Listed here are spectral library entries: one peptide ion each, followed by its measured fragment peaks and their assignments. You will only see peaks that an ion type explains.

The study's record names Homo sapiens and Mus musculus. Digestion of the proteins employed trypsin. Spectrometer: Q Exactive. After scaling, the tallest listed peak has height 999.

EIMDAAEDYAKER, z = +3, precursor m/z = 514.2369
115.087	87	AA-CO internal
136.075	280	Y immonium
143.081	103	AA internal
159.076	199	DA-CO internal
173.092	103	AE-CO internal
175.119	530	y1
187.071	289	DA internal
201.087	139	AE internal
215.139	999	a2
219.080	106	MD-CO internal
225.123	94	b2-H2O
243.133	180	b2
247.074	428	MD internal
258.108	169	DAA internal
304.161	131	y2
316.113	89	AED internal
318.111	263	MDA internal
333.681	74	y5++
356.163	67	b3-H2O
387.151	67	DAAE internal
389.149	59	MDAA internal
391.196	126	y6++
432.259	125	y3
446.710	138	y7-H2O++
455.716	198	y7++
471.189	53	b4-H2O
491.235	462	y8++
503.293	264	y4
526.753	430	y9++
575.262	67	y10-H2O++
584.266	553	y10++
649.786	228	y11++
666.356	325	y5
781.383	486	y6
892.418	69	y7-H2O
910.424	379	y7
981.462	241	y8
1052.500	100	y9
1167.520	94	y10
Conf.: very high

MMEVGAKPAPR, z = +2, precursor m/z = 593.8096
84.045	195	E-H2O immonium
84.081	442	K-NH3 immonium
102.055	123	E immonium
104.053	260	M immonium
112.087	63	R-NH3 immonium
175.119	306	y1
226.154	195	KP internal
235.093	605	a2
261.090	132	ME internal
263.088	407	b2
272.170	71	y2
348.714	100	y7++
392.131	562	b3
398.246	307	y8++
440.262	649	y4
453.760	137	y9-H2O++
462.768	252	y9++
528.288	311	y10++
568.358	176	y5
639.390	125	y6
679.389	68	y7-NH3
696.415	999	y7
795.484	435	y8
924.529	395	y9
1012.504	304	b10
Conf.: very high

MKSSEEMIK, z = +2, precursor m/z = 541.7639
84.045	43	E-H2O immonium
84.081	251	K-NH3 immonium
86.097	201	L/I immonium
102.055	43	E immonium
104.053	147	M immonium
129.102	999	y1-H2O
130.086	65	y1-NH3
147.113	129	y1
260.142	76	b2
260.197	37	y2
391.236	27	y3
433.154	33	SSEE internal
467.731	33	y8-NH3++
476.243	78	y8++
532.758	87	p-H2O++
736.347	35	y6
805.370	45	y7-H2O
823.386	295	y7
951.468	45	y8
Conf.: very high

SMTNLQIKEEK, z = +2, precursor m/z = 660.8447
101.071	110	Q immonium
102.056	75	E immonium
104.053	191	M immonium
129.102	695	y1-H2O
130.086	211	y1-NH3
147.113	528	y1
191.085	999	a2
216.098	254	TN internal
219.080	652	b2
242.150	66	LQ internal
258.145	253	y2-H2O
276.155	273	y2
302.117	82	b3-H2O
320.126	165	b3
329.183	84	TNL internal
387.187	188	y3-H2O
405.198	154	y3
416.158	124	b4-H2O
434.170	112	b4
457.239	68	TNLQ internal
501.284	85	y8++
530.232	62	b5-NH3
533.295	341	y4
542.806	88	y9-H2O++
543.295	80	y9-NH3++
547.254	133	b5
551.809	398	y9++
617.335	91	y10++
646.376	256	y5
651.842	174	p-H2O++
652.334	124	p-NH3++
756.420	95	y6-H2O
757.407	161	y6-NH3
774.436	321	y6
887.519	297	y7
984.530	82	y8-NH3
1001.563	308	y8
1045.527	74	b9
1085.582	140	y9-NH3
1102.611	546	y9
1174.567	76	b10
Conf.: very high

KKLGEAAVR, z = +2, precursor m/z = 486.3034
72.082	80	V immonium
84.045	64	E-H2O immonium
84.081	999	K-NH3 immonium
86.097	103	L/I immonium
101.108	89	a1
102.055	57	E immonium
129.112	48	R immonium
175.120	119	y1
240.172	34	b2-NH3
257.197	102	b2
345.223	37	y3
370.282	27	b3
416.261	60	y4
422.254	158	y8++
477.792	90	p-NH3++
602.324	215	y6
715.409	429	y7
843.501	103	y8
Conf.: very high

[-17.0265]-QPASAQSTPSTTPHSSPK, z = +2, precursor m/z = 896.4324
129.102	467	y1-H2O
147.113	222	y1
244.165	141	y2
252.135	111	a3
349.149	484	b4-H2O
350.134	631	b4-NH3
367.160	145	b4
420.187	830	b5-H2O
438.199	266	b5
566.261	129	b6
652.340	344	y6
753.381	144	y7
1038.521	999	y10
1139.569	216	y11
1226.603	305	y12
1337.637	146	y13-NH3
1354.655	116	y13
Conf.: very high